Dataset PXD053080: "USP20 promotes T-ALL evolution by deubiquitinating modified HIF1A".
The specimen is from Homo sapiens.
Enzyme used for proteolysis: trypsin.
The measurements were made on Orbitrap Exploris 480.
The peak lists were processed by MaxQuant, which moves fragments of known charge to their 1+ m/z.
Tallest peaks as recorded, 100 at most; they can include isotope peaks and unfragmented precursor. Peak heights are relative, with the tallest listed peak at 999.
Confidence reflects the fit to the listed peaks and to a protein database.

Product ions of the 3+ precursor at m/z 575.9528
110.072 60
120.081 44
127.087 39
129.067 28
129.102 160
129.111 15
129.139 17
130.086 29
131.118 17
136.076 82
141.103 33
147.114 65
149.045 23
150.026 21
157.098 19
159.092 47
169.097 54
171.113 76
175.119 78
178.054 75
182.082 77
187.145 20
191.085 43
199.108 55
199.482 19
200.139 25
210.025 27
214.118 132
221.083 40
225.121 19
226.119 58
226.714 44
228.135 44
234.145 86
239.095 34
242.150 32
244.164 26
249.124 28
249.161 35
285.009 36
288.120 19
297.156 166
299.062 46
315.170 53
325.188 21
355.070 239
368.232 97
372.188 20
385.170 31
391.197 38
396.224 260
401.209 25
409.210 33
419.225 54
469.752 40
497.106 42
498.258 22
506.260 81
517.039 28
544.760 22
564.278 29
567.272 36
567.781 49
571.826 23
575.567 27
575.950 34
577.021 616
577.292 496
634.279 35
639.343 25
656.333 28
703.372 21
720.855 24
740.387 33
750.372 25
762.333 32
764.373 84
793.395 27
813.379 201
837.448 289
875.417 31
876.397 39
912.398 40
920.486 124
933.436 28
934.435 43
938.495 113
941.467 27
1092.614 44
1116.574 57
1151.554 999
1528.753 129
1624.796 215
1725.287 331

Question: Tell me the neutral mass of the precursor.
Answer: In daltons, 1724.837, from (m/z − 1.00728) × 3.

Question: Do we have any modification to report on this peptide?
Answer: Nope.

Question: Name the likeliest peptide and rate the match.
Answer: TPSEALWKPTHEDSK
P(correct): 0.99
Also possible: -

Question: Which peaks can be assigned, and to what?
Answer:
- y1, 147.114
- y2, 234.145
- y7, 813.379
- y8, 941.467
- y9++, 564.278
- y11++, 656.333
- y12++, 720.855
- y13++, 764.373
- y14, 1624.796
- b2, 199.108
- y1-H2O, 129.102
- y1-NH3, 130.086
- a2, 171.113
- prec+++, 575.950
- Imm-H, 110.072
- Imm-W, 159.092

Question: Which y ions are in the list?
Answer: y1, y2, y7, y8, y9, y11, y12, y13 and y14.